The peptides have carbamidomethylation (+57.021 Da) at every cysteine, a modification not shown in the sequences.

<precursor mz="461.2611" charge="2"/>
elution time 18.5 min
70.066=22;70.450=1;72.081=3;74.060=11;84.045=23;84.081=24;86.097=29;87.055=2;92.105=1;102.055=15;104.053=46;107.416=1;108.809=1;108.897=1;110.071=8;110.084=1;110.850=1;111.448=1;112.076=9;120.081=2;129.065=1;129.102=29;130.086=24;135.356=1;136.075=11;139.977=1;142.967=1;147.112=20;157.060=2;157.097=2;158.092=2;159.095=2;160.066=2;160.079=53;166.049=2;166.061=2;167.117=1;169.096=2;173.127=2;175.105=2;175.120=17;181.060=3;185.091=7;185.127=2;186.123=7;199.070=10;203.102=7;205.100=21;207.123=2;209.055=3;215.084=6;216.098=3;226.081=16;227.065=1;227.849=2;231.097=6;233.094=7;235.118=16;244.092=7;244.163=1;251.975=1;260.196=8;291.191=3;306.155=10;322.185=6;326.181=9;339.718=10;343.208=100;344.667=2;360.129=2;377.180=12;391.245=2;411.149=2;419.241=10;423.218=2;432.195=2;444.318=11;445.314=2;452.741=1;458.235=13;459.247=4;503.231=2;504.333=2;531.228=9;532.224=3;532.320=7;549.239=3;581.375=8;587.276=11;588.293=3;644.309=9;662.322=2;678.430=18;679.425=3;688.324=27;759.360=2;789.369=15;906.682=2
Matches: {"ENPHAIIK": "very strong, 99%"}
Modifications: none
Theoretical neutral mass: 920.5080 Da
Matched intensity: 40%
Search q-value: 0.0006
Observed mass: 920.508 Da
Order taken from the database: E1-N2
Interpreted peaks: [(70.066, "imm. P"), (84.045, "imm. E-H2O"), (84.081, "imm. K-NH3"), (86.097, "imm. L/I"), (87.055, "imm. N"), (102.055, "a1"), (110.071, "imm. H"), (129.102, "y1-H2O"), (130.086, "y1-NH3"), (147.112, "y1"), (216.098, "a2"), (226.081, "b2-H2O"), (227.065, "b2-NH3"), (244.092, "b2"), (260.196, "y2"), (291.191, "y5^2"), (306.155, "internal PHA"), (322.185, "internal HAI"), (339.718, "y6^2"), (419.241, "internal PHAI"), (444.318, "y4"), (452.741, "prec-NH3^2"), (531.228, "b5-H2O"), (532.320, "internal PHAII"), (549.239, "b5"), (581.375, "y5"), (644.309, "b6-H2O"), (662.322, "b6"), (678.430, "y6")]

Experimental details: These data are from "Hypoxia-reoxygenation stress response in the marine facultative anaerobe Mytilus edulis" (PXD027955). The sample was taken from Mytilus edulis. Conditions of this sample: material: digestive gland mitochondria; extract: phosphoprotein enrichment; treatment: hypoxia-reoxygenation (10 min anoxia, 15 min reoxygenation). Digestion was done with trypsin. The data come from Q Exactive.